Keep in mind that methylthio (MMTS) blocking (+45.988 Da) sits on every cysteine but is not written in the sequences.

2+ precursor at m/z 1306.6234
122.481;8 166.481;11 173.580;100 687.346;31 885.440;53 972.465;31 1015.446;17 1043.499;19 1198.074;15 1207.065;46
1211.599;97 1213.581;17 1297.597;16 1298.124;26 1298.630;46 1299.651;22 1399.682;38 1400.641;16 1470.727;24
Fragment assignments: y6+ = 687.35, y8+ = 885.44, y9+ = 972.47, y10+ = 1043.50, y12+ = 1211.60, y13+ = 1298.63, y14+ = 1399.68, y15+ = 1470.73, y24++ = 1207.07, b12+ = 1213.58, y24-H2O++ = 1198.07, p-H2O++ = 1297.60, p-NH3++ = 1298.12
Shortlist:
1. AKPAAQSEEETATSPAASPTPQSAER | fairly confident
Chemical formula: C107H174N32O44
Monoisotopic mass: 2611.2362 Da
Intensity explained: 73%
Bonds covered: 9 of 25
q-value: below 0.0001
Protein's organism: Mus musculus
Neutral mass: 2611.232 Da

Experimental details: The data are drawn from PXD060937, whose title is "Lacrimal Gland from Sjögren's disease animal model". Species: Mus musculus. Lacrimal glands lysed in 8 M urea buffer, sonicated; 200 µg protein digested with trypsin/Lys-C on S-Trap; nanoLC (C18, 120 min gradient) on Orbitrap Fusion, DDA top-20 HCD, label-free quantitation. Conditions of this sample: material: lacrimal gland; strain: NOR/LtJ (NOD-derived); health: Sjögren's disease model (dry eye); time: 38 weeks of age; extract: urea lysate, S-Trap tryptic digest. The peptides come from proteins digested with trypsin. Instrument used: Orbitrap Fusion ETD. Fragmentation used: HCD.